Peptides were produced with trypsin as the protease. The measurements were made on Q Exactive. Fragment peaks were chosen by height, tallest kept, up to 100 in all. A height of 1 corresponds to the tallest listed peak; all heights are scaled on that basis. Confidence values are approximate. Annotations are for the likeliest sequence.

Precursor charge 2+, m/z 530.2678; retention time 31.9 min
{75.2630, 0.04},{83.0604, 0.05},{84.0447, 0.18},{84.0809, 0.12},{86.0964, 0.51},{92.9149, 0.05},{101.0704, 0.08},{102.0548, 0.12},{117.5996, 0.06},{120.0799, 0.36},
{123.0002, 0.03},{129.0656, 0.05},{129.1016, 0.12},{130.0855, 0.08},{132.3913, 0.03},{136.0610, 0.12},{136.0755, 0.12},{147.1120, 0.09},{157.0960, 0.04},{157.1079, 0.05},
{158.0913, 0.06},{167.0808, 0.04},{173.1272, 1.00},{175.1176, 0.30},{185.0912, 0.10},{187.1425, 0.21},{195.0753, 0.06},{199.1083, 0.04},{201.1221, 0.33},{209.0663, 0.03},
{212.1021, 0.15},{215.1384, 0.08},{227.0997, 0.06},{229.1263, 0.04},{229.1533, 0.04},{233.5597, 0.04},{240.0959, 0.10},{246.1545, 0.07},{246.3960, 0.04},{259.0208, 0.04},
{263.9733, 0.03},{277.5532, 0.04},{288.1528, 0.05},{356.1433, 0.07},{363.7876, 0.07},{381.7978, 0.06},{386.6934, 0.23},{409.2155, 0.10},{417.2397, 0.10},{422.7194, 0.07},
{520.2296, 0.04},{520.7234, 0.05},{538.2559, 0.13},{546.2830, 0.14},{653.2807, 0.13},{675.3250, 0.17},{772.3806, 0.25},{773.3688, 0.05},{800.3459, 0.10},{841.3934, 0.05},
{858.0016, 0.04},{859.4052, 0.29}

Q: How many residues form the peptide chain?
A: It contains 9 residues.

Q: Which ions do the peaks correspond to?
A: {"imm E-H2O": 84.0447, "imm L/I": 86.0964, "imm E": 102.0548, "internal SP-CO": 157.0960, "y1-H2O+": 157.1079, "y1-NH3+": 158.0913, "internal SP-H2O": 167.0808, "a2+": 173.1272, "y1+": 175.1176, "internal SP": 185.0912, "b2+": 201.1221, "internal PE": 227.0997, "b3+": 288.1528, "internal PEE": 356.1433, "y6++": 386.6934, "y3+": 417.2397, "y4+": 546.2830, "y5+": 675.3250, "y6+": 772.3806, "y7-H2O+": 841.3934, "y7+": 859.4052}

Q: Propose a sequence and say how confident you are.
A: SISPEEIER 99%